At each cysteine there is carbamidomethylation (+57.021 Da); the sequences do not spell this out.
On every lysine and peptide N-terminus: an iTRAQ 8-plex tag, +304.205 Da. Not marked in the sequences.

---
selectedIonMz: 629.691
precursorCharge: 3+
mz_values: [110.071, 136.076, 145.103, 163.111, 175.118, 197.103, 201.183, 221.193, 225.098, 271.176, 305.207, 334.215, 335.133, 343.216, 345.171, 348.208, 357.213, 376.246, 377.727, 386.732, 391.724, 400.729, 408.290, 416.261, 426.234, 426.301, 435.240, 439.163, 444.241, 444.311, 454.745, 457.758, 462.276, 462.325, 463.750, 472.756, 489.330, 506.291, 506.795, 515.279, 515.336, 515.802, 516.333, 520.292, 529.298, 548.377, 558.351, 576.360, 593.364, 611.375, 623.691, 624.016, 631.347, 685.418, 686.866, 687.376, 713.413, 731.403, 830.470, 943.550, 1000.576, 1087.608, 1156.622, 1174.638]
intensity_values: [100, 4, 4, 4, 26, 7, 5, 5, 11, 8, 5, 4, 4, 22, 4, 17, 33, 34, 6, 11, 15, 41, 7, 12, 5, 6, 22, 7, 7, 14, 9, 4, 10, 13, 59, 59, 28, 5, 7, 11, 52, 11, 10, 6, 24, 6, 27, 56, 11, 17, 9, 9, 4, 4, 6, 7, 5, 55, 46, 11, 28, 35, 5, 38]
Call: AISHSSGLVTDVGALR
Confidence in the match: 99%
Lower-ranked matches: -
Molecular formula: C74[13C]7H139N24[15N]O26 | Theoretical neutral mass: 1886.0528 Da | Backbone bonds with an ion: 12 of 15 | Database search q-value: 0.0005 | Protein: Acetyl-coa carboxylase (ACC1, B7G7S4) | Species: Phaeodactylum tricornutum
Annotation: 110.071 (imm(H)) | 175.118 (y_1) | 197.103 (SH-28 internal) | 225.098 (SH internal) | 271.176 (y_2-17) | 348.208 (b_4-18^2) | 357.213 (b_4^2) | 376.246 (b_1) | 391.724 (b_5-18^2) | 400.729 (b_5^2) | 416.261 (y_4) | 435.240 (b_6-18^2) | 444.241 (b_6^2) | 463.750 (b_7-18^2) | 472.756 (b_7^2) | 489.330 (b_2) | 515.336 (y_5) | 520.292 (b_8-18^2) | 529.298 (b_8^2) | 548.377 (a_3) | 558.351 (b_3-18) | 576.360 (b_3) | 623.691 (p-18^3) | 624.016 (p-17^3) | 686.866 (b_11^2) | 713.413 (b_4) | 731.403 (y_7) | 830.470 (y_8) | 943.550 (y_9) | 1000.576 (y_10) | 1087.608 (y_11) | 1156.622 (y_12-18) | 1174.638 (y_12)

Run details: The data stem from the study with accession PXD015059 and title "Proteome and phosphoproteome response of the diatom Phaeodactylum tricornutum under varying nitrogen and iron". The sample is from Phaeodactylum tricornutum. Conditions of this sample: material: cells. Proteins were proteolysed with trypsin. Tandem mass spectra were obtained on LTQ Orbitrap Velos.